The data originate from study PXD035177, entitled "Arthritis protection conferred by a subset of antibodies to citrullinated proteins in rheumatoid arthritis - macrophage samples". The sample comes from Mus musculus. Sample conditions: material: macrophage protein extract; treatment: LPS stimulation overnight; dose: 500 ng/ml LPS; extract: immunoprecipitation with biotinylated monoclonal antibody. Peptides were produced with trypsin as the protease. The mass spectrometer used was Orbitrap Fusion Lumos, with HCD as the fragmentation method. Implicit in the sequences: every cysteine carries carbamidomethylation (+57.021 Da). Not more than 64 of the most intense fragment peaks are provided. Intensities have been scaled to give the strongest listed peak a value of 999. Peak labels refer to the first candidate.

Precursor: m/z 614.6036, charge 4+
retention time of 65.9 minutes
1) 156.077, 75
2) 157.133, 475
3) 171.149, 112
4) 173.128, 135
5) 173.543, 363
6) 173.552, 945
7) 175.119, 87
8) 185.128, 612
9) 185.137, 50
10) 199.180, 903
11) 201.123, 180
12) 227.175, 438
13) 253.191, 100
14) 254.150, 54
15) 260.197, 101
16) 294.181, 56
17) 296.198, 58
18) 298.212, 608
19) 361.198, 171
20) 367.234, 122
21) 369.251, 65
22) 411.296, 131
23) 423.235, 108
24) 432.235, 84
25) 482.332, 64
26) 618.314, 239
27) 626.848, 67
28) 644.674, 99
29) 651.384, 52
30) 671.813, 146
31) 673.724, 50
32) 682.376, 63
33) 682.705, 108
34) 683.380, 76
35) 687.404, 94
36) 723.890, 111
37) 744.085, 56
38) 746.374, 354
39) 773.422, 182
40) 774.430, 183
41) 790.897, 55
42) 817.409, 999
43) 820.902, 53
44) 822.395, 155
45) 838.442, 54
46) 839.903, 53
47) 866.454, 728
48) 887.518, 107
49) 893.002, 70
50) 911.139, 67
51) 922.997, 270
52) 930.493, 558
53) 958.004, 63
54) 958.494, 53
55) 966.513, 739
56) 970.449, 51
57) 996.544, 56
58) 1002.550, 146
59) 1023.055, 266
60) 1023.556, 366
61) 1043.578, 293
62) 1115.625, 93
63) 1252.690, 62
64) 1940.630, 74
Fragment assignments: int(LA-CO) (157.133), int(LS-CO) (173.128), int(LA) (185.128), a2 (199.180), int(LS) (201.123), b2 (227.175), y2 (260.197), b3 (298.212), b4 (411.296), y11^2 (626.848), y18^3 (644.674), y19^3 (682.376), y19^3+i (682.705), y6 (687.404), y13^2 (723.890), y14^2 (773.422), y7 (774.430), y16^2 (866.454), y8 (887.518), y17^2 (922.997), y18-NH3^2 (958.004), y18^2 (966.513), y9 (1002.550), y19^2 (1023.055), y19^2+i (1023.556), y10 (1115.625), y11 (1252.690)
Putative IDs:
1. LLALLSLGEVGHHIDLSGQLELK | very strong
Modifications: none
Precursor mass error: +0.3 ppm
Bonds covered: 15 of 22
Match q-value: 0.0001
Protein: Cullin-associated NEDD8-dissociated protein 1 (Cand1, Q6ZQ38)
Measured neutral mass: 2454.385 Da